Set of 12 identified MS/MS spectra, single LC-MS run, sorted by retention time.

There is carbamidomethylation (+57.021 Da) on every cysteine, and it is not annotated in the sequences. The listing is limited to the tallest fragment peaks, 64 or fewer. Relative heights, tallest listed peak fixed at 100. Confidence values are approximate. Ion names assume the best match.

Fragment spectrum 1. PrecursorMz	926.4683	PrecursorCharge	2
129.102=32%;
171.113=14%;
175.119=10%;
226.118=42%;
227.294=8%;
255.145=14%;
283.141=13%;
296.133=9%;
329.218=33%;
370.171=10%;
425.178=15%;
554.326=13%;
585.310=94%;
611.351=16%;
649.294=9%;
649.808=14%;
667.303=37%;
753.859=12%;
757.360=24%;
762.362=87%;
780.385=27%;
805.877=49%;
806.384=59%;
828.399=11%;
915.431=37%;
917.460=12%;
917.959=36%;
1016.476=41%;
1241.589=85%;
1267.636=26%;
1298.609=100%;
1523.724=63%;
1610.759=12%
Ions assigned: 175.119 y1, 226.118 internal-PQ, 255.145 y2-NH3, 283.141 internal-PQG, 329.218 b3, 370.171 internal-SPQG, 554.326 b5, 585.310 y6, 611.351 b6, 649.808 y15++, 753.859 b17-NH3++, 757.360 y8, 805.877 y18++, 806.384 y18++ iso1, 828.399 y9, 915.431 y10, 917.460 parent-H2O++, 917.959 parent-NH3++, 1016.476 y11, 1241.589 y14, 1267.636 b14, 1298.609 y15, 1523.724 b17, 1610.759 y18
Leading candidate: KISPQGPGATSAGDANAGPR [0.99]

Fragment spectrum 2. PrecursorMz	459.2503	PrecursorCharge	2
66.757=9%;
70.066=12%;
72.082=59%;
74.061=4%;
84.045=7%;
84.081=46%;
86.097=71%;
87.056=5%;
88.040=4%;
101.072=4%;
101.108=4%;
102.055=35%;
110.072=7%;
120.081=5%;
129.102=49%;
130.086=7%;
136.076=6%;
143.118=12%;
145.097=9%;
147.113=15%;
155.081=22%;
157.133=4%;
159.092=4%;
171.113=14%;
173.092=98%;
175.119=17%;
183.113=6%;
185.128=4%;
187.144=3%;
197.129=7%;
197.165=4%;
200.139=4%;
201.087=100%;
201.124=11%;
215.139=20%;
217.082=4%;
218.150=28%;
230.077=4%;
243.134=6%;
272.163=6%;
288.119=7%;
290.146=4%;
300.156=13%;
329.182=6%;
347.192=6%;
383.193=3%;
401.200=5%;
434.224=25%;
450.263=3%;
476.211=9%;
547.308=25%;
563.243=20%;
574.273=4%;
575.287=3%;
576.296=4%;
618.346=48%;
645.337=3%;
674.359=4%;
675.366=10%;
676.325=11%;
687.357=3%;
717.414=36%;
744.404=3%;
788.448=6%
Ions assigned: 72.082 imm V, 84.045 imm E-H2O, 84.081 imm K-NH3, 86.097 imm L/I, 101.108 imm K, 102.055 imm E, 129.102 y1-H2O, 130.086 y1-NH3, 143.118 internal-VA-CO, 147.113 y1, 157.133 internal-AL-CO, 171.113 internal-VA, 173.092 a2, 185.128 internal-AL, 200.139 y2-H2O, 201.087 b2, 201.124 y2-NH3, 217.082 internal-SE, 218.150 y2, 272.163 a3, 288.119 internal-SEA, 300.156 b3, 329.182 y3-H2O, 347.192 y3, 401.200 internal-ALSE, 434.224 y4, 547.308 y5, 618.346 y6, 717.414 y7
Leading candidate: AEVALSEAK [0.99]

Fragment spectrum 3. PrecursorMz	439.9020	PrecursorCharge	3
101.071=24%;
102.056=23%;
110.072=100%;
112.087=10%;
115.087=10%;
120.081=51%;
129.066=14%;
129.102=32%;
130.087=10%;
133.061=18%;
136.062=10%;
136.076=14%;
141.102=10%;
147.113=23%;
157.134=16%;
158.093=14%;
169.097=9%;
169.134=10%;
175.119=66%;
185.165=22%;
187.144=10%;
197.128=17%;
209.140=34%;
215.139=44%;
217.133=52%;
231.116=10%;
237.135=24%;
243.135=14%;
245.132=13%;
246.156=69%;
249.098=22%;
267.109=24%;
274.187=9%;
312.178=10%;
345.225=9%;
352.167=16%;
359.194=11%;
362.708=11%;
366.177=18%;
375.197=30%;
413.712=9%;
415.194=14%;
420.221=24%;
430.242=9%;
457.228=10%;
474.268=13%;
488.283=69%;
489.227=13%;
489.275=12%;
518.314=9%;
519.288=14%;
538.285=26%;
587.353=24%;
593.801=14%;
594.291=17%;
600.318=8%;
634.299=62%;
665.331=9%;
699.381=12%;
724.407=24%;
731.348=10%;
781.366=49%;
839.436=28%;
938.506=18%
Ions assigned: 102.056 imm E, 110.072 imm H, 112.087 imm R-NH3, 158.093 y1-NH3, 175.119 y1, 209.140 internal-HV-CO, 215.139 a2, 237.135 internal-HV, 243.135 b2, 246.156 y2, 249.098 internal-EH-H2O, 267.109 internal-EH, 359.194 y9+++, 362.708 y6++, 366.177 b6++, 375.197 y3, 420.221 y7++, 488.283 y4, 538.285 y9++, 587.353 y5, 593.801 y10-H2O++, 594.291 b5, 724.407 y6, 731.348 b6, 839.436 y7, 938.506 y8
Leading candidate: IEHVDHVIEAR [0.99]

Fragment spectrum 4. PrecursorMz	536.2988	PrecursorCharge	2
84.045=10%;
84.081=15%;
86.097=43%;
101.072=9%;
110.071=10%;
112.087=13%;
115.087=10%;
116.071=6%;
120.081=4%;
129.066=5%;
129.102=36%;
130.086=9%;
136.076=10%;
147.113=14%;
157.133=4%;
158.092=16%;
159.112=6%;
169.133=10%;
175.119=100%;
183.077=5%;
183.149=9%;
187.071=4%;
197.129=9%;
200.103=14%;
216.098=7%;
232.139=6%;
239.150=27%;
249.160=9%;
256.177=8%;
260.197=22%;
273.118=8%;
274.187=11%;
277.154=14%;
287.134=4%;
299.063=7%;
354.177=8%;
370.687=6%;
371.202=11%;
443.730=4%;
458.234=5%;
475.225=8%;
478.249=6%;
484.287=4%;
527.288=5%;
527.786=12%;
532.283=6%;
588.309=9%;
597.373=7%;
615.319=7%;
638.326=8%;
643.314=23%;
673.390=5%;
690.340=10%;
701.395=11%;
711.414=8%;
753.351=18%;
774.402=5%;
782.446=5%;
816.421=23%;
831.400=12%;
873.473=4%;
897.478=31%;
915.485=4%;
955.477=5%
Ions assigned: 86.097 imm L/I, 112.087 imm R-NH3, 158.092 y1-NH3, 175.119 y1, 187.071 internal-AD, 239.150 b2-NH3, 256.177 b2, 273.118 y2-NH3, 354.177 b3-NH3, 371.202 b3, 475.225 y4, 478.249 y8-NH3++, 484.287 b4, 527.288 parent-H2O++, 527.786 parent-NH3++, 588.309 y5, 597.373 b5, 701.395 y6, 711.414 b6, 782.446 b7, 816.421 y7, 897.478 b8
Leading candidate: VRDLLNADR [0.99]

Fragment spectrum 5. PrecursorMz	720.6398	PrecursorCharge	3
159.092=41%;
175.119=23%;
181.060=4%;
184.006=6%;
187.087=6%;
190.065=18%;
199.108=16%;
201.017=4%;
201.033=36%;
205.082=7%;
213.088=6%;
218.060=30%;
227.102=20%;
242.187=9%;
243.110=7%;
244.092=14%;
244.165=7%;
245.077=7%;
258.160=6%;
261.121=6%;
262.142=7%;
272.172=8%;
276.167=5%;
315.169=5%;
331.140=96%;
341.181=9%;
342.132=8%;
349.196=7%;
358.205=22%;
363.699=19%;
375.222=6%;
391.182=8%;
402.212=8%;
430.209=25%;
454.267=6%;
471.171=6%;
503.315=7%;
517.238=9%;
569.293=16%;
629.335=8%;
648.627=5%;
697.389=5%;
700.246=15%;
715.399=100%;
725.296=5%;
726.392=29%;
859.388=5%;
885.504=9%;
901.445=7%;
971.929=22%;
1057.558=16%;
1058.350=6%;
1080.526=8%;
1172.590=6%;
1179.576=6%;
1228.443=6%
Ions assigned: 190.065 a2, 218.060 b2, 244.092 internal-ADG, 262.142 y2, 341.181 internal-PDK, 342.132 internal-PED, 349.196 y6-H2O++, 358.205 y6++, 375.222 y3, 454.267 internal-IPDK, 471.171 internal-PEDE, 503.315 y4, 569.293 internal-PDKLD, 697.389 y6-H2O, 700.246 internal-PEDEND, 715.399 y6, 885.504 y8, 971.929 y18++, 1057.558 y10, 1172.590 y11
Leading candidate: GCPEDENDADGDGIPDKLDK [0.90]

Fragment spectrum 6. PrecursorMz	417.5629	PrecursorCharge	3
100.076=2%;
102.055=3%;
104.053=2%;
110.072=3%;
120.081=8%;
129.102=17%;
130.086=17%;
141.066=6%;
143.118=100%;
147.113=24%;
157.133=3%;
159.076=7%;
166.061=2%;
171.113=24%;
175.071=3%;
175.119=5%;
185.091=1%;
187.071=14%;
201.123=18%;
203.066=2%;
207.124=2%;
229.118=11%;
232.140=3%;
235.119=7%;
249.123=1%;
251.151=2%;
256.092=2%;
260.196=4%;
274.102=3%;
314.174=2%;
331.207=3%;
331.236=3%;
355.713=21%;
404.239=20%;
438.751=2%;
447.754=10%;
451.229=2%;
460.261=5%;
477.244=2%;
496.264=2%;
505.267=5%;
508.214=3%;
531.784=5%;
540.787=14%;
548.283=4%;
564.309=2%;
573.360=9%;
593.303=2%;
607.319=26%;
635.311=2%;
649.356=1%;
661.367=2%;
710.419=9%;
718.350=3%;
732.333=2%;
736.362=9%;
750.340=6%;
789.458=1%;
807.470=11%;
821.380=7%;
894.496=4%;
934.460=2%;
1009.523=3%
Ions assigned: 102.055 imm E, 110.072 imm H, 129.102 y1-H2O, 130.086 y1-NH3, 143.118 a2, 147.113 y1, 159.076 internal-AD-CO, 171.113 b2, 175.071 internal-DS-CO, 185.091 internal-SP, 187.071 internal-AD, 203.066 internal-DS, 207.124 internal-PH-CO, 235.119 internal-PH, 251.151 internal-HL, 256.092 internal-ADS-H2O, 260.196 y2, 274.102 internal-ADS, 331.236 y3, 355.713 y6++, 404.239 y7++, 438.751 y8-H2O++, 447.754 y8++, 451.229 internal-HLEA, 477.244 internal-PHLE, 496.264 y9-H2O++, 505.267 y9++, 531.784 y10-H2O++, 540.787 y10++, 548.283 internal-PHLEA, 573.360 y5, 661.367 internal-PHLEAL, 710.419 y6, 789.458 y7-H2O, 807.470 y7, 894.496 y8, 1009.523 y9
Leading candidate: AVADSPHLEALK [0.99]

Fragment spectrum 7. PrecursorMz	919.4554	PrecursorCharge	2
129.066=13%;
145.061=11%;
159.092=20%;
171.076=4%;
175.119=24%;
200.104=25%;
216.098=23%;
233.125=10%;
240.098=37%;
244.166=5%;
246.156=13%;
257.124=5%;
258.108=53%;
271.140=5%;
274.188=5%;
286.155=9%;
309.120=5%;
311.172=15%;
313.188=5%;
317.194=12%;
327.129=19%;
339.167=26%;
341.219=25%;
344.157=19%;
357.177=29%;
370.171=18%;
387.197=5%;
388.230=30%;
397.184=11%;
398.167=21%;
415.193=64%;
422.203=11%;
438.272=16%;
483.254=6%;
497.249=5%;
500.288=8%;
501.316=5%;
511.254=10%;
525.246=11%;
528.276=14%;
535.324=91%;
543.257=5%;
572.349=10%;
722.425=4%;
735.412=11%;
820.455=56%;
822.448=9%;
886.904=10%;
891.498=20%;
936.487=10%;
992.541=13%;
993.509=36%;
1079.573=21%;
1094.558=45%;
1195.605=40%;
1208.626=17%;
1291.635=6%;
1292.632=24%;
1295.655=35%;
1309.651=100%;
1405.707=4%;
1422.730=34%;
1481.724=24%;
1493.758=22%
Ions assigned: 159.092 imm W, 240.098 b2-H2O, 244.166 y2, 258.108 b2, 339.167 b3-H2O, 341.219 y3, 357.177 b3, 438.272 y4, 525.246 b4-H2O, 535.324 y5, 543.257 b4, 820.455 y8, 891.498 y9, 992.541 y10, 1079.573 y11, 1208.626 y12, 1295.655 y13, 1481.724 y14
Leading candidate: EQVWSESTAPSTPPPPK [0.99]

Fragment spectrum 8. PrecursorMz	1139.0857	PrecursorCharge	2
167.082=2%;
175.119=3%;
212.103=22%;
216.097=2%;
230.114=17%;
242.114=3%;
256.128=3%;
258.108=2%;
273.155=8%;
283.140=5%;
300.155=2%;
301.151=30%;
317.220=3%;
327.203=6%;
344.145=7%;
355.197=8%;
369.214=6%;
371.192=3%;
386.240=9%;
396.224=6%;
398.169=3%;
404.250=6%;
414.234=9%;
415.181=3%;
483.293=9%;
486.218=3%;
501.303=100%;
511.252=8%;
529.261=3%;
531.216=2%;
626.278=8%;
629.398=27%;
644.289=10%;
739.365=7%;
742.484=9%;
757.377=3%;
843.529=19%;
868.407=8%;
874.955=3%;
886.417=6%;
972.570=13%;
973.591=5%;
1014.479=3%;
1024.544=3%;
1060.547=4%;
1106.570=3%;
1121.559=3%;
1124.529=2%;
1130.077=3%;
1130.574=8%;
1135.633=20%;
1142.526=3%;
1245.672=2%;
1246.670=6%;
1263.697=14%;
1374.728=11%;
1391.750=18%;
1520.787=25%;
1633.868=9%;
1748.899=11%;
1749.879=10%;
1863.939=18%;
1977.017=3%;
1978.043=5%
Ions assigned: 212.103 b3-H2O, 230.114 b3, 242.114 internal-PSG, 258.108 internal-EQ, 273.155 a4, 283.140 b4-H2O, 300.155 internal-ALD, 301.151 b4, 317.220 y3, 344.145 internal-LDD, 355.197 internal-PSGL, 371.192 internal-LEQ, 386.240 y4-H2O, 396.224 b5-H2O, 404.250 y4, 414.234 b5, 415.181 internal-ALDD, 483.293 y5-H2O, 486.218 internal-DLEQ, 501.303 y5, 511.252 b6-H2O, 529.261 b6, 626.278 b7-H2O, 629.398 y6, 644.289 b7, 739.365 b8-H2O, 742.484 y7, 757.377 b8, 843.529 y8, 868.407 b9-H2O, 874.955 y15++, 886.417 b9, 972.570 y9, 1014.479 b10, 1024.544 y18++, 1124.529 b11-H2O, 1130.077 parent-H2O++, 1130.574 parent-NH3++, 1135.633 y10, 1142.526 b11, 1245.672 y11-H2O, 1246.670 y11-NH3, 1263.697 y11, 1374.728 y12-NH3, 1391.750 y12, 1520.787 y13, 1633.868 y14, 1748.899 y15, 1863.939 y16, 1977.017 y17
Leading candidate: GTAALDDLEQQYETLKPSGLK [0.99]

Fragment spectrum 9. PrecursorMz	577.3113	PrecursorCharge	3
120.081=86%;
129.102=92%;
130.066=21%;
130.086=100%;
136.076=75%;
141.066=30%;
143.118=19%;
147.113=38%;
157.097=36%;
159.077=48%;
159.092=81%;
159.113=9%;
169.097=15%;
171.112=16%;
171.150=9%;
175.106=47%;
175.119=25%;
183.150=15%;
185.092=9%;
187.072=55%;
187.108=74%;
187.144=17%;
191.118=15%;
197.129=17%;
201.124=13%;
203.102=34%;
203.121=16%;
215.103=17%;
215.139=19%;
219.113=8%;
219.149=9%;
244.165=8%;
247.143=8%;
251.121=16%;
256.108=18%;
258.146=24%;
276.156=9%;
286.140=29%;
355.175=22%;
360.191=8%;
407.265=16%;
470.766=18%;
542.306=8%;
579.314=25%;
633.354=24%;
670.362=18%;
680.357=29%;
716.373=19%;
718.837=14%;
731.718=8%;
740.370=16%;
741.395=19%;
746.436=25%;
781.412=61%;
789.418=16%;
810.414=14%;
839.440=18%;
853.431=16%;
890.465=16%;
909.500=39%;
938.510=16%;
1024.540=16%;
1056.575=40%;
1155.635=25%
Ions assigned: 120.081 imm F, 129.102 y1-H2O, 130.086 y1-NH3, 136.076 imm Y, 147.113 y1, 159.092 imm W, 175.106 a2, 185.092 b2-H2O, 203.102 b2, 633.354 y5, 746.436 y6, 909.500 y7, 1056.575 y8, 1155.635 y9
Leading candidate: TTWSVVFYLEQTKK [0.99]
Likely interfering peptide: GEVMFAASGVTTGDFLK, 3+, precursor 577.29. Ions: 187.072 b2, 286.140 b3, 407.265 y3, 579.314 y5, 680.357 y6, 781.412 y7

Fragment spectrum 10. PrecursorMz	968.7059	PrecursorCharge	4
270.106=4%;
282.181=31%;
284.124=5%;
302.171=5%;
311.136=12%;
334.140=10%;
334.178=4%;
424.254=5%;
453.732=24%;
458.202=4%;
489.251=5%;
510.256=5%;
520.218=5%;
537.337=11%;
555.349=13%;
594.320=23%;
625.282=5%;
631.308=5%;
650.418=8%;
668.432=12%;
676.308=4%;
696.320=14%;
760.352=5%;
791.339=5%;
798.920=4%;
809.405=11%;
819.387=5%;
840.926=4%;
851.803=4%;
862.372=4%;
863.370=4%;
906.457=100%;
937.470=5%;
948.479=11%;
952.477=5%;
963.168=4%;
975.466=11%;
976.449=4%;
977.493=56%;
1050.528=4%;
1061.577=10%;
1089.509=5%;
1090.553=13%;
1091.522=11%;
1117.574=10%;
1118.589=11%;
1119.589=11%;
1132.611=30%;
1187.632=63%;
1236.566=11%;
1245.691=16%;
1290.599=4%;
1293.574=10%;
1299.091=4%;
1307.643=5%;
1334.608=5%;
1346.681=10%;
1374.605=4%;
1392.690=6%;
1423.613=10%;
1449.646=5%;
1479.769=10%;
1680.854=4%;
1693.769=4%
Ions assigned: 282.181 internal-API, 284.124 internal-PGE, 334.140 b3, 453.732 y8++, 458.202 internal-WGVD, 489.251 y9++, 510.256 y4, 520.218 b4, 594.320 y11++, 625.282 y5, 631.308 internal-PLADAY, 676.308 b6, 696.320 y6, 791.339 b7, 809.405 y7, 862.372 b8, 863.370 b8 iso1, 906.457 y8, 975.466 b9, 977.493 y9, 1089.509 b10, 1187.632 y11, 1236.566 b11
Leading candidate: FGEWGVDAINFGPGETAQAHQANESAPIAPLADAYEK [0.90]

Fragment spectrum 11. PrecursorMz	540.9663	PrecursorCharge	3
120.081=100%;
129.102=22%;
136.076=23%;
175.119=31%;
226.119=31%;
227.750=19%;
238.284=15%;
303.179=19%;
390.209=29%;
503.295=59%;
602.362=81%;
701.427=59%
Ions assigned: 120.081 imm F, 175.119 y1, 390.209 y3, 503.295 y4, 602.362 y5, 701.427 y6
Leading candidate: TMQALDFLVVINTR [0.90]

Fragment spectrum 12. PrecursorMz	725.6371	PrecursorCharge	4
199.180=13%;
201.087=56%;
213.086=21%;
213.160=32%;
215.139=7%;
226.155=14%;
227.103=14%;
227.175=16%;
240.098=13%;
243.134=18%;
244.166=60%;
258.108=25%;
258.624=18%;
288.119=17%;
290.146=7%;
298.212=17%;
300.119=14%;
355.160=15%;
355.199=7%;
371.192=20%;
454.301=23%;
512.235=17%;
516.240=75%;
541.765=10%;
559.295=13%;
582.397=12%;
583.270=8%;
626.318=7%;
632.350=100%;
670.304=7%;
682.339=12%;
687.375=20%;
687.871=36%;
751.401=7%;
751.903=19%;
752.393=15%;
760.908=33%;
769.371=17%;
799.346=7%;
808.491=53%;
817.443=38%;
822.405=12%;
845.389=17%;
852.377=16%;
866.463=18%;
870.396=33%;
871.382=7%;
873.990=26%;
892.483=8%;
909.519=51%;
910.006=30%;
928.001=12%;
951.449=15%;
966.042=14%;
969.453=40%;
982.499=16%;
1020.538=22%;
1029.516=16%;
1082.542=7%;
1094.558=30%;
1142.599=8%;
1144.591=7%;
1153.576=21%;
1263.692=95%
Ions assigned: 199.180 internal-LL-CO, 201.087 b2, 213.086 internal-PD, 213.160 internal-VL, 215.139 internal-LE-CO, 226.155 y2-H2O, 227.103 internal-PE, 227.175 internal-LL, 240.098 internal-EQ-H2O, 243.134 internal-LE, 244.166 y2, 258.108 internal-EQ, 288.119 b3, 298.212 internal-LAL, 300.119 internal-SPD, 355.160 internal-EQP, 355.199 internal-PEK, 371.192 internal-LEQ, 454.301 y4, 512.235 internal-PDLAD, 582.397 y5, 583.270 internal-PDLADA, 632.350 y11++, 687.375 y12-H2O++, 687.871 y12-NH3++, 751.903 y13-H2O++, 752.393 y13-NH3++, 760.908 y13++, 799.346 b8, 808.491 y7, 817.443 y14++, 852.377 b9-H2O, 873.990 y15++, 951.449 b10-H2O, 966.042 y17++, 969.453 b10, 1082.542 b11, 1153.576 b12, 1263.692 y11
Leading candidate: AESPDLADAVLALLEQPEQTPEKPLPK [0.99]

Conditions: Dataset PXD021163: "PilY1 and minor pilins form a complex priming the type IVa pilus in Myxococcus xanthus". The sample originates from Myxococcus xanthus DK 1622. Sample conditions: strain: DK1622 derivative. The proteins had been digested by trypsin. The data come from Q Exactive.